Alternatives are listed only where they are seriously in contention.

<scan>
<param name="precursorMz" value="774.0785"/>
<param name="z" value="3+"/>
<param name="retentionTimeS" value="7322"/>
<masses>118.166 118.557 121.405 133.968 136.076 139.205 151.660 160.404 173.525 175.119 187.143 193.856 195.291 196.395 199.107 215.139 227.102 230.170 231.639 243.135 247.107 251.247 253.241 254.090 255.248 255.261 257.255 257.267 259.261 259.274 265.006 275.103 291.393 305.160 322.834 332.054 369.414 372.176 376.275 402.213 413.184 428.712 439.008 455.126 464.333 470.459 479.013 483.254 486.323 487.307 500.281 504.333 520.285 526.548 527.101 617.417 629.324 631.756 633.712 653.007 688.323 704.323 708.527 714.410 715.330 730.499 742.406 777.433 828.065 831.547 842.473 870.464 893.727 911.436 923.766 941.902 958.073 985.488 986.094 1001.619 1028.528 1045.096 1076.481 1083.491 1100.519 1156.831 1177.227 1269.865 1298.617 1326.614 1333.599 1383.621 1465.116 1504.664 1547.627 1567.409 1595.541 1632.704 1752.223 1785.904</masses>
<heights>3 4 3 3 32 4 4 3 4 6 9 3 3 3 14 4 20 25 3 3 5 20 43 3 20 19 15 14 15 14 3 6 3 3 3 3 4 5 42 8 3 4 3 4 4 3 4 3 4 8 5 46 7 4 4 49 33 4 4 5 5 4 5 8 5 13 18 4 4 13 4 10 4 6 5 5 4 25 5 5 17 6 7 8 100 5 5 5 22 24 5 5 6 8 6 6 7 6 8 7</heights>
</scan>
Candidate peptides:
  TRIEEIQDDPEYTILQK[TMT6plex]	0.99
Molecular formula: C99[13C]4H167N24[15N]O35 | Calculated mass: 2319.2161 Da | Error: -1.0 ppm | Intensity explained: 54% | Cleavages seen: 12 of 16 | From protein: Uncharacterized protein (MGAL_10B076943, A0A8B6DNQ8) | Order not fixed by the main ion series: T1-E4, P10-E11
Peak labels:
| m/z | ion |
|---|---|
| 136.076 | immonium Y |
| 187.143 | int TI-CO |
| 199.107 | int PE-CO |
| 215.139 | int TI |
| 227.102 | int PE |
| 230.170 | whole tag |
| 243.135 | int IE |
| 372.176 | int IEE |
| 376.275 | y1 |
| 483.254 | b4-NH3 |
| 486.323 | y2-H2O |
| 487.307 | y2-NH3 |
| 500.281 | b4 |
| 504.333 | y2 |
| 617.417 | y3 |
| 629.324 | b5 |
| 714.410 | a6 |
| 730.499 | y4 |
| 742.406 | b6 |
| 831.547 | y5 |
| 842.473 | a7 |
| 870.464 | b7 |
| 985.488 | b8 |
| 1083.491 | b9-NH3 |
| 1100.519 | b9 |
| 1298.617 | a11 |
| 1326.614 | b11 |

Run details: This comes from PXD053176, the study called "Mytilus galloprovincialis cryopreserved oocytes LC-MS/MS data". organism=Mytilus galloprovincialis. Proteins were digested with trypsin. Mass spectrometer used: LTQ Orbitrap Elite.